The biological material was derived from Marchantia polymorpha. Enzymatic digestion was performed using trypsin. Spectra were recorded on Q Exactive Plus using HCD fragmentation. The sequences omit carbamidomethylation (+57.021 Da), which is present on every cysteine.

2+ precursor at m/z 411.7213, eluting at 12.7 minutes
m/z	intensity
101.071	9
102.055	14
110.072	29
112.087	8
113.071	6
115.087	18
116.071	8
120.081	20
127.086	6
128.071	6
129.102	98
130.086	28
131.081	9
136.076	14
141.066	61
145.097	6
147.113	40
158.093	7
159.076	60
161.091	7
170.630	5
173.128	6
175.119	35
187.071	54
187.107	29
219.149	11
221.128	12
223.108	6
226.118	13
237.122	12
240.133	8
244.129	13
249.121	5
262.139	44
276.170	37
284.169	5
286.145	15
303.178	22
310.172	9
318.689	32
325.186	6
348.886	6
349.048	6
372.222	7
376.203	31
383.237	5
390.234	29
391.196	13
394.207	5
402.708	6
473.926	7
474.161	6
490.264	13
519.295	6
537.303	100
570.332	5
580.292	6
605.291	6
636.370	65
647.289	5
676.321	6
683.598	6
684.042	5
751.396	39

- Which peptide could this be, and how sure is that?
  1. ADVFKDK [confident]

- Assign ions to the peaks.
  537.303 → y4
129.102 → y1-H2O
636.370 → y5
159.076 → a2
187.071 → b2
262.139 → y2
147.113 → y1
751.396 → y6
276.170 → int(FK)
318.689 → y5^2+
376.203 → y6^2+
390.234 → y3
130.086 → y1-NH3
120.081 → immonium F
391.196 → int(FKD)
244.129 → y2-H2O
490.264 → int(DVFK)
310.172 → y5-NH3^2+
372.222 → y3-H2O
519.295 → y4-H2O

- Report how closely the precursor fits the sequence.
  Taking 411.7214 as the calculated m/z, the error equals -0.3 ppm.